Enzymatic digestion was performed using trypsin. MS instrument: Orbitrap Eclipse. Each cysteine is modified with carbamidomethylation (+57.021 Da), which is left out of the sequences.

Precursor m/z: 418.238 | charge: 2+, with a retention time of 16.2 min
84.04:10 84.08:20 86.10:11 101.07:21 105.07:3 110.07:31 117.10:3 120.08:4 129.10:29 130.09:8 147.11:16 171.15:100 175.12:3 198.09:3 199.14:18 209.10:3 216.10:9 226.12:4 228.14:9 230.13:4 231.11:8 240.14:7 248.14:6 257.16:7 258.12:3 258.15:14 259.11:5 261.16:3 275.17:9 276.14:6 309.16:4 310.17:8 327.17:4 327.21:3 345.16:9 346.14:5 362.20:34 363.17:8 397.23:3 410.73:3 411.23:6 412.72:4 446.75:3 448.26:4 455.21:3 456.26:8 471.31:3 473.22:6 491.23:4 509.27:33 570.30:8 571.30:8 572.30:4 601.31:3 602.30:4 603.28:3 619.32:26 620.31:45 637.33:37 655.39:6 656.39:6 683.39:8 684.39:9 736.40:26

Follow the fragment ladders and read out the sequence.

At charge 2+, a precursor m/z of 418.238 gives a neutral mass of 834.461 Da.

y ladder, read from the C-terminal end, beginning with water plus a proton (19.018):
y1 147.11: +128.09 = K
y2 275.17: +128.06 = Q
y3 362.20: +87.03 = S
y4 509.27: +147.07 = F
y5 637.33: +128.06 = Q
y6 736.40: +99.07 = V
The gap from the last y ion to the whole peptide (MH+) is 99.07, which corresponds to V

b series, reading in from the N-terminus, initial value a proton (1.007):
b2 199.14: +198.13 = tentatively V + V
b3 327.21: +128.07 = Q

The assignment is VVQFSQK, and calculation gives its mass as 834.460 Da.

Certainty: 99%
Ions assigned:
* 84.04 = imm Q-NH3
* 84.08 = imm K-NH3
* 101.07 = imm Q
* 120.08 = imm F
* 129.10 = y1-H2O
* 130.09 = y1-NH3
* 147.11 = y1
* 171.15 = a2
* 198.09 = int SQ-H2O
* 199.14 = b2
* 216.10 = int SQ
* 228.14 = int VQ
* 248.14 = int QF-CO
* 257.16 = y2-H2O
* 258.15 = y2-NH3
* 275.17 = y2
* 276.14 = int QF
* 310.17 = y5-H2O++
* 327.21 = b3
* 345.16 = int QFS-H2O
* 362.20 = y3
* 363.17 = int QFS
* 456.26 = b4-H2O
* 509.27 = y4
* 619.32 = y5-H2O
* 620.31 = y5-NH3
* 637.33 = y5
* 736.40 = y6